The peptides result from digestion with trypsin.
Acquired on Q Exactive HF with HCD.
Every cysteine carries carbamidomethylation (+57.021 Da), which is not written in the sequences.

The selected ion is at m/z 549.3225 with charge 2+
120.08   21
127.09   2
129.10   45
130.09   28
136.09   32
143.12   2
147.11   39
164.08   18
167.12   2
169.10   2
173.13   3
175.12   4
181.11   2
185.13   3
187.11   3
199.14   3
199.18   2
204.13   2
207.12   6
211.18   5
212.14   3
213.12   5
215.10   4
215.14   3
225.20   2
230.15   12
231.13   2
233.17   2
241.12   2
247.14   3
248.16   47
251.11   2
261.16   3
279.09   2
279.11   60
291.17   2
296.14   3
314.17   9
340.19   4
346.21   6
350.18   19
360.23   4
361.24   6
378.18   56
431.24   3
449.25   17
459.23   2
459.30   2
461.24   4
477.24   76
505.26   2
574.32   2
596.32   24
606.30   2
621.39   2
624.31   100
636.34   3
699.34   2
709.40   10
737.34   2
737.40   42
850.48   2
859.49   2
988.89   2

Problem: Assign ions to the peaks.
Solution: y1 at 147.11, y2 at 248.16, y3 at 361.24, y5 at 621.39, b1 at 164.08, b2 at 279.11, b3 at 378.18, b4 at 477.24, b5 at 624.31, b6 at 737.40, b7 at 850.48, y1-H2O at 129.10, y1-NH3 at 130.09, y2-H2O at 230.15, y2-NH3 at 231.13, b4-H2O at 459.23, b5-H2O at 606.30, a1 at 136.09, a2 at 251.11, a3 at 350.18, a4 at 449.25, a5 at 596.32, a6 at 709.40, internal DV-CO at 187.11, internal VV at 199.14, internal DV at 215.10, internal IT at 215.14, internal FL-CO at 233.17, internal VF at 247.14, internal FL at 261.16, internal DVV at 314.17, internal VVF at 346.21, internal VFL at 360.23, internal VVFL at 459.30, internal DVVF at 461.24, imm(F) at 120.08

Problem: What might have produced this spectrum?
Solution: [Delta:H(2)C(2)]-HDVVFLITK, 90%